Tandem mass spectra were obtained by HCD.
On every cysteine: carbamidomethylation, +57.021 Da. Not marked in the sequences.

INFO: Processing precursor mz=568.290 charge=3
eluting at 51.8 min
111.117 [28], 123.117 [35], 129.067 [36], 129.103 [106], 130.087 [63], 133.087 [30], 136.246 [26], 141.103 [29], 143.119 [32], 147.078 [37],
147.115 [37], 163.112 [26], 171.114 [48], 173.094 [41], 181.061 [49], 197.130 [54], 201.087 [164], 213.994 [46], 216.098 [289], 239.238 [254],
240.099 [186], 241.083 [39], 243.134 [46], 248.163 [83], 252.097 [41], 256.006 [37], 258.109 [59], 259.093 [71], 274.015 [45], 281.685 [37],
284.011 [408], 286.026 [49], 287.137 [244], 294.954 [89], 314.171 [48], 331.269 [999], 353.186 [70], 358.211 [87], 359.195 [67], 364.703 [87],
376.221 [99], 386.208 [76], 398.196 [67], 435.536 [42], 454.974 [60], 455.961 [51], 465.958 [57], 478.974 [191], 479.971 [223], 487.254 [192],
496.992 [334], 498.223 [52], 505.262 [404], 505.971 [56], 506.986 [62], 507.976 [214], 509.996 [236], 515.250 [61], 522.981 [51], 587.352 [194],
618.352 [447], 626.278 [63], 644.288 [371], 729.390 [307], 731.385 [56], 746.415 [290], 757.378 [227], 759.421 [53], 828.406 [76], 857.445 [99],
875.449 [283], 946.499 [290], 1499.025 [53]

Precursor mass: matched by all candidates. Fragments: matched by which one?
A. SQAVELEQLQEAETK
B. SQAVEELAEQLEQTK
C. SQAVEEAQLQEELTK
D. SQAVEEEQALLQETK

(B)

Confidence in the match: secure, 99%
Annotation:
| m/z | ion |
|---|---|
| 147.115 | y_1 |
| 248.163 | y_2 |
| 376.221 | y_3 |
| 505.262 | y_4 |
| 618.352 | y_5 |
| 746.415 | y_6 |
| 875.449 | y_7 |
| 946.499 | y_8 |
| 216.098 | b_2 |
| 287.137 | b_3 |
| 386.208 | b_4 |
| 515.250 | b_5 |
| 644.288 | b_6 |
| 757.378 | b_7 |
| 828.406 | b_8 |
| 129.103 | y_1-H2O |
| 130.087 | y_1-NH3 |
| 358.211 | y_3-H2O |
| 359.195 | y_3-NH3 |
| 487.254 | y_4-H2O |
| 729.390 | y_6-NH3 |
| 364.703 | y_6-H2O^2+ |
| 857.445 | y_7-H2O |
| 498.223 | b_5-NH3 |
| 626.278 | b_6-H2O |
| 143.119 | int AV-CO |
| 171.114 | int AV |
| 173.094 | int AE-CO |
| 201.087 | int AE |
| 240.099 | int EQ-H2O |
| 241.083 | int EE-H2O |
| 243.134 | int EL |
| 258.109 | int EQ |
| 259.093 | int EE |
| 314.171 | int ELA |